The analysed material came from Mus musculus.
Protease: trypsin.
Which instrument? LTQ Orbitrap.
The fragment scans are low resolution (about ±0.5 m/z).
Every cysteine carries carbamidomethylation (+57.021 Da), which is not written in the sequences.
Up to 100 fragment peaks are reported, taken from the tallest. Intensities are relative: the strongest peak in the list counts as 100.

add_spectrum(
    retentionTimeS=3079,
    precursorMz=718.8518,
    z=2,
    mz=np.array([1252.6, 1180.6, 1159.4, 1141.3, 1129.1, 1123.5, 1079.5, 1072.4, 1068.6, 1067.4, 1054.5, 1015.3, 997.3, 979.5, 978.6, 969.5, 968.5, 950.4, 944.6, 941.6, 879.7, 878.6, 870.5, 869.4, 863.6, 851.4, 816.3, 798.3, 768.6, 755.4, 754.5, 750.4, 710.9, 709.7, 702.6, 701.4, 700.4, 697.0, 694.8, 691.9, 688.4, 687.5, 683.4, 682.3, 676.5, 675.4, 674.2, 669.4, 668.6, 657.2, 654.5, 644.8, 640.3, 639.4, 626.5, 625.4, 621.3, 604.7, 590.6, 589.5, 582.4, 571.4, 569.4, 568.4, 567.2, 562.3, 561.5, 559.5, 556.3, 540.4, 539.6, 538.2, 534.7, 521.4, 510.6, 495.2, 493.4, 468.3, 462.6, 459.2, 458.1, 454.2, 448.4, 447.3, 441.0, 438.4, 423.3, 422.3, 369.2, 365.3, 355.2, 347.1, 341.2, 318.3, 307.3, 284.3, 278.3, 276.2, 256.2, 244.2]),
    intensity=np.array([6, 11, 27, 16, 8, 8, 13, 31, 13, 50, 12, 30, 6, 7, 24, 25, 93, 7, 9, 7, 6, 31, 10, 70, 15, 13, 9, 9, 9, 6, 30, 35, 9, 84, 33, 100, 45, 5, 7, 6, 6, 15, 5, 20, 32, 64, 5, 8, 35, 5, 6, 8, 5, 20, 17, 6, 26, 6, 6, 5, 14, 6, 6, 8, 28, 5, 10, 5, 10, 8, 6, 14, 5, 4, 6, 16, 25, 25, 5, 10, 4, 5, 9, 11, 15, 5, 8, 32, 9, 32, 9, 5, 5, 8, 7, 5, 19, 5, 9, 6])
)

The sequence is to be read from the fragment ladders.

A precursor at m/z 718.8518 with charge 2+ means a neutral mass of 1435.689 Da.

Take water plus a proton (19.018) as the start and read the y series from the C-terminus:
y2 278.3: +259.3 = possibly C(+57.02) + V, or K/Q + M (order not shown)
y3 365.3: +87.0 = S
y4 422.3: +57.0 = G
y5 493.4: +71.1 = A
y6 621.3: +127.9 = K/Q
y7 750.4: +129.1 = E
y8 863.6: +113.2 = L/I
y9 978.6: +115.0 = D
y10 1079.5: +100.9 = T
From the last y ion to the whole peptide (MH+): 357.2 = residues not identified by this step

b ladder as read from the N-terminus, with a proton (1.007) as the base:
b 459.2: +458.2 = residues not identified by this step
b 687.5: +228.3 = possibly D + L/I, or E + V, or M + P, or N + N (order not shown)
b 816.3: +128.8 = E
b 944.6: +128.3 = K/Q
b 1015.3: +70.7 = A
b 1072.4: +57.1 = G
b 1159.4: +87.0 = S
How far from the last b ion to MH+ minus water? 259.3 = possibly C(+57.02) + V, or K/Q + M (order not shown)

Together the steps give [357.2]TDLE(K/Q)AGS[259.3], with each open stretch written as its mass. L stands for leucine or isoleucine, which have the same mass.

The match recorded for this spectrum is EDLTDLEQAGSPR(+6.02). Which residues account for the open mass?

EDL weighs 357.154, for the gap of 357.2.
PR(+6.02) weighs 259.174, for the gap of 259.3.
Peptide mass: 1435.689 Da (calculated).

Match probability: 0.99
Fragment ions:
278.3,y2
365.3,y3
422.3,y4
493.4,y5
621.3,y6
750.4,y7
863.6,y8
978.6,y9
1079.5,y10
540.4,y10++
654.5,y12++
459.2,b4
687.5,b6
816.3,b7
944.6,b8
1015.3,b9
1072.4,b10
1159.4,b11
556.3,b5-H2O
798.3,b7-H2O
1054.5,b10-H2O
709.7,precursor-H2O++
423.3,y4 isotope
688.4,b6 isotope
979.5,y9 isotope